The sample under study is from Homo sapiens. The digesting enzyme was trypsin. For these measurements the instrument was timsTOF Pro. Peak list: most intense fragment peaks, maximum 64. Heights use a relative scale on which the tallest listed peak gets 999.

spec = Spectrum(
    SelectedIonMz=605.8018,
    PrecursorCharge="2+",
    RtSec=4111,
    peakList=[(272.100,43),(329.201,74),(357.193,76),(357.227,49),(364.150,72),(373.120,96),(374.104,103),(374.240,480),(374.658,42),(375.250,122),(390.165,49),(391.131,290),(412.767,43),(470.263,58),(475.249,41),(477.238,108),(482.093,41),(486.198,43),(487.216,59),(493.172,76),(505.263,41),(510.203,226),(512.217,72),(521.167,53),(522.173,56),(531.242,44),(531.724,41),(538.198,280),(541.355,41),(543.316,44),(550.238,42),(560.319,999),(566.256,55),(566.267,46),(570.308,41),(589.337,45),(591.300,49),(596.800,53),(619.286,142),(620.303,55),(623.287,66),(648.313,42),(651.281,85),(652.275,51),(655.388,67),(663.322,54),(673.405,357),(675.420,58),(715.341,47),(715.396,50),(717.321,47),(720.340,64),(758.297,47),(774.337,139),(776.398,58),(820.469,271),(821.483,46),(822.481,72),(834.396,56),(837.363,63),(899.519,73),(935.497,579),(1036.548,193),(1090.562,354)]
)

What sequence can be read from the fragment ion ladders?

The 2+ precursor ion, m/z 605.8018, has neutral mass 1209.589 Da.

Reading the y ions from the C-terminus, with water plus a proton (19.018) as the start:
y ion 374.240: +355.222 = a gap that this step does not resolve
y ion 560.319: +186.079 = W
y ion 673.405: +113.086 = L/I
y ion 820.469: +147.064 = F
y ion 935.497: +115.028 = D
y ion 1036.548: +101.051 = T
From: last y ion; to: whole peptide (MH+); difference: 174.05 = C(+71.04)

Here is the b series, read from the N-terminus and starting from a proton (1.007):
b ion 391.131: +390.124 = a gap that this step does not resolve
b ion 538.198: +147.067 = F
b ion 651.281: +113.083 = L/I
b ion 837.363: +186.082 = W
Going from the last b ion to the whole peptide (MH+ minus water): 355.22 = a gap that this step does not resolve

Putting the steps together: C[Propionamide]TDFLW(355.222 Da). This is not a full sequence. Any L could be I.

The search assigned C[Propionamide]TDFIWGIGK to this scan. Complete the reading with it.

355.222 Da is GIGK, whose residues add up to 355.222.
Its calculated mass is 1209.585 Da, and the precursor gives 1209.589.

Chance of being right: 0.99
Fragment matches: 357.193 is int(IWG); 364.150 is int(TDF); 373.120 is b3-H2O; 374.240 is y4; 391.131 is b3; 477.238 is int(TDFI); 510.203 is a4; 538.198 is b4; 560.319 is y5; 596.800 is precursor-H2O^2; 623.287 is a5; 651.281 is b5; 673.405 is y6; 820.469 is y7; 837.363 is b6; 935.497 is y8; 1036.548 is y9